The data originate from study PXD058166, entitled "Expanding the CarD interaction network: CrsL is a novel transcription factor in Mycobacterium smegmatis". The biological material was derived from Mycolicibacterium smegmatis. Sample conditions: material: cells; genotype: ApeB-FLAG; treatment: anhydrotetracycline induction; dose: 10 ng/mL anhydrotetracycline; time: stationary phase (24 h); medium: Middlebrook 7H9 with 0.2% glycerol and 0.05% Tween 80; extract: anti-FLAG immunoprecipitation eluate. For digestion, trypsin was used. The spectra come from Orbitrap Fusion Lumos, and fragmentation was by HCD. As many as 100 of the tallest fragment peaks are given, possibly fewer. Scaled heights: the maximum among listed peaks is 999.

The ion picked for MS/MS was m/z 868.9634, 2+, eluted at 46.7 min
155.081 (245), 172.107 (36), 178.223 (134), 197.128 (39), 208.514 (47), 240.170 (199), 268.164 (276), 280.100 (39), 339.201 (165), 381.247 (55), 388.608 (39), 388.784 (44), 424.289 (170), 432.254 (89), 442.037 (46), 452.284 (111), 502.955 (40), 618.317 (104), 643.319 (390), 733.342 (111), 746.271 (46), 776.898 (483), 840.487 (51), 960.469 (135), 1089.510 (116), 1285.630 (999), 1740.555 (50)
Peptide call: LAPGIPVENLDADAVSR
Posterior probability: 0.99
Also possible: nothing close
Modified residues: none | Mass error: +1.0 ppm | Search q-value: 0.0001 | Species: Mycolicibacterium smegmatis | Precursor neutral mass: 1735.912 Da | Order not fixed by the main ion series: L1-A2, P3-G4, P6-V7, N9-L10, A12-D13, A14-R17
Peak annotations: int(PG) 155.08, int(PV) 197.13, int(PGI) 268.16, b4 339.20, a5 424.29, y4 432.25, b5 452.28, y6 618.32, y12++ 643.32, y7 733.34, y15++ 776.90, y9 960.47, y10 1089.51, y12 1285.63